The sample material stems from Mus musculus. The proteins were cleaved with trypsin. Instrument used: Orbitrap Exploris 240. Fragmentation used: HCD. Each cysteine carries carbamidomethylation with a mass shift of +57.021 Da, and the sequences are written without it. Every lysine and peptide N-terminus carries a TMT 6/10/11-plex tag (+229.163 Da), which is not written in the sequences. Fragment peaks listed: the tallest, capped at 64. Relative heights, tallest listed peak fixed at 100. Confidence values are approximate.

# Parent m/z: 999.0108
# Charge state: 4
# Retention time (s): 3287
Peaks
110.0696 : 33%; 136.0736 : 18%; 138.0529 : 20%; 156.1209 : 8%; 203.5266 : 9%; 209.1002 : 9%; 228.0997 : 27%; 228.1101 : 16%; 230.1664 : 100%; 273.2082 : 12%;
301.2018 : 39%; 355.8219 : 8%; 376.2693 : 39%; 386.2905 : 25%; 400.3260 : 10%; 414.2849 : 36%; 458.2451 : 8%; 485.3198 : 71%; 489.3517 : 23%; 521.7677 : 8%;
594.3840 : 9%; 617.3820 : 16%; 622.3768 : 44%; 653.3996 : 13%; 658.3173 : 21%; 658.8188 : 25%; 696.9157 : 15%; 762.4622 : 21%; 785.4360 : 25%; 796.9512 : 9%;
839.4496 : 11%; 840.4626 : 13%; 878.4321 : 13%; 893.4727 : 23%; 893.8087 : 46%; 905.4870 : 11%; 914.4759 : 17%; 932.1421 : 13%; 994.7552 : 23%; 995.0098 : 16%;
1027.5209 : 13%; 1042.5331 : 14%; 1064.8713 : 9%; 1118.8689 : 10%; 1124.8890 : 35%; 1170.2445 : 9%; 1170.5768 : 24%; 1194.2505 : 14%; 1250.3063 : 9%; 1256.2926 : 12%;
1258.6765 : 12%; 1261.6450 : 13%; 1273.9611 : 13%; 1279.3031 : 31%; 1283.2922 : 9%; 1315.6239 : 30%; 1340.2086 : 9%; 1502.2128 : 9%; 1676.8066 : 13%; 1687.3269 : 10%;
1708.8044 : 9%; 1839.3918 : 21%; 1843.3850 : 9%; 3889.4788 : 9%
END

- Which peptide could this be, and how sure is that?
  AIAHYEQSADYYKGEESNSSANKCLLK - 99%

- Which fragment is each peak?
  m/z 110.0696: imm H
m/z 136.0736: imm Y
m/z 209.1002: internal-AH
m/z 230.1664: whole tag
m/z 273.2082: a1
m/z 301.2018: b1
m/z 376.2693: y1
m/z 386.2905: a2
m/z 414.2849: b2
m/z 485.3198: b3
m/z 489.3517: y2
m/z 521.7677: b7++
m/z 594.3840: a4
m/z 617.3820: y6++
m/z 622.3768: b4
m/z 658.3173: b10++
m/z 658.8188: b10++ iso1
m/z 762.4622: y4
m/z 785.4360: b5
m/z 796.9512: y10++
m/z 840.4626: y11++
m/z 893.4727: y17+++
m/z 893.8087: y17+++ iso1
m/z 914.4759: b6
m/z 994.7552: prec-NH3++++
m/z 995.0098: prec-NH3++++ iso1
m/z 1042.5331: b7
m/z 1170.2445: y24+++
m/z 1170.5768: y24+++ iso1
m/z 1315.6239: b10